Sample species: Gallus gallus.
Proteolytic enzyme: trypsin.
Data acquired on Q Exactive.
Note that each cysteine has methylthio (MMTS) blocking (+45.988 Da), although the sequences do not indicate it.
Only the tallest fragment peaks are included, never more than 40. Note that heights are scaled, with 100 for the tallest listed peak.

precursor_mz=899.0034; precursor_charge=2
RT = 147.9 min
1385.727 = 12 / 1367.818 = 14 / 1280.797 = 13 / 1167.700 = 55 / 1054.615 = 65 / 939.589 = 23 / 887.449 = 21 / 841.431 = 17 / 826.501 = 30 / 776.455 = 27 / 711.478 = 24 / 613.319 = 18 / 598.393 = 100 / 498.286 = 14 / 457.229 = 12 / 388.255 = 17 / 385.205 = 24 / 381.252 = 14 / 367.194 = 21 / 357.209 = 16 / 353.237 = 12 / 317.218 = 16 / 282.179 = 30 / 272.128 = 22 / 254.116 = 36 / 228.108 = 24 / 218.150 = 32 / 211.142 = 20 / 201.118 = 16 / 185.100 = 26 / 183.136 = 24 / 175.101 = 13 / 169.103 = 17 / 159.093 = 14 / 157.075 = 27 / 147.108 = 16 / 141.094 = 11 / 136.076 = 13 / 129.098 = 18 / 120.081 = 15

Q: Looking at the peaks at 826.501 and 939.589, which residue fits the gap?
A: Difference 113.088, in line with leucine or isoleucine (L/I) (residue mass 113.084).

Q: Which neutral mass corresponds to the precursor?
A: 1795.992 Da, found by subtracting 1.00728 from the m/z and multiplying the difference by 2.

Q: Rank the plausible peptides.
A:
* SSAPSSLLDLDIPLAVAK, 99%

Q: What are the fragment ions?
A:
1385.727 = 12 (n/a) / 1367.818 = 14 (y13) / 1280.797 = 13 (n/a) / 1167.700 = 55 (y11) / 1054.615 = 65 (y10) / 939.589 = 23 (y9) / 887.449 = 21 (n/a) / 841.431 = 17 (n/a) / 826.501 = 30 (y8) / 776.455 = 27 (y15²⁺) / 711.478 = 24 (y7) / 613.319 = 18 (int(PSSLLD)) / 598.393 = 100 (y6) / 498.286 = 14 (n/a) / 457.229 = 12 (int(LDLD)) / 388.255 = 17 (y4) / 385.205 = 24 (n/a) / 381.252 = 14 (int(PLAV)) / 367.194 = 21 (n/a) / 357.209 = 16 (n/a) / 353.237 = 12 (n/a) / 317.218 = 16 (y3) / 282.179 = 30 (int(PLA)) / 272.128 = 22 (n/a) / 254.116 = 36 (n/a) / 228.108 = 24 (n/a) / 218.150 = 32 (y2) / 211.142 = 20 (n/a) / 201.118 = 16 (n/a) / 185.100 = 26 (n/a) / 183.136 = 24 (n/a) / 175.101 = 13 (n/a) / 169.103 = 17 (n/a) / 159.093 = 14 (n/a) / 157.075 = 27 (n/a) / 147.108 = 16 (n/a) / 141.094 = 11 (n/a) / 136.076 = 13 (n/a) / 129.098 = 18 (n/a) / 120.081 = 15 (n/a)

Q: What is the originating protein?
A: Na(+)/H(+) exchange regulatory cofactor NHE-RF1 (NHERF1, Q5ZM14), residues 289 to 306 (shared; other genes: 1).

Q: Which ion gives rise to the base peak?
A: That's y6 at m/z 598.393, in other words the last 6 residues (PLAVAK), charge 1+.

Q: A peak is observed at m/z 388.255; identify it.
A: It is y4 at m/z 388.255: the last 4 residues (AVAK), charge 1+.

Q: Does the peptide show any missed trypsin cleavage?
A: The peptide contains none.